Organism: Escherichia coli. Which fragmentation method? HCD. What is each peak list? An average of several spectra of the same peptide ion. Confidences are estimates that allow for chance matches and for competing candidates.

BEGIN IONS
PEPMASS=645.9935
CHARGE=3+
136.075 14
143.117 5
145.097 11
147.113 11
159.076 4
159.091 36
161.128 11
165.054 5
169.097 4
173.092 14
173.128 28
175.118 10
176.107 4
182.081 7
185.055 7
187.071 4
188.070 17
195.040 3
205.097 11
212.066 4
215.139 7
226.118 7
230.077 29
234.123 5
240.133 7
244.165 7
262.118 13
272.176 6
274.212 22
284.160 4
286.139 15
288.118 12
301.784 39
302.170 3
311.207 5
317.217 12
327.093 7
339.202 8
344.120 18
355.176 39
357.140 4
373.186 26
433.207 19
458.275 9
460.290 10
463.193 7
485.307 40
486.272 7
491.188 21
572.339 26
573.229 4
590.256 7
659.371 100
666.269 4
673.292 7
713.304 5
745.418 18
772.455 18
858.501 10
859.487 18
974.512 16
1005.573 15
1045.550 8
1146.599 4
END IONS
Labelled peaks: y(1)+ +K 147.11 | y(3)+ +GL 317.22 | y(5)+ +PA 485.31 | y(6)+ +S 572.34 | y(7)+ +S 659.37 | y(8)+ +I 772.46 | y(9)+ +S 859.49 | y(10)+ +D 974.51 | y(11)+ +A 1045.55 | y(12)+ +T 1146.60 | b(2)+ +DN 230.08 | b(3)+ +N 344.12 | b(4)+ +F 491.19 | b(5)+ +V 590.26 | b(2)-H2O+ 212.07 | b(3)-NH3+ 327.09 | b(5)-NH3+ 573.23 | a(4)+ 463.19 | internal PAG 226.12 | internal SIT-H2O 284.16 | internal TAD 288.12 | internal SIT 302.17 | internal PAGL 339.20
Proposed peptide: DNNFVSITADSISSPAGLK
Estimated confidence: 0.99
Alternatives: -
Mods: none
Formula: C83H134N22O31
Intensity explained: 44%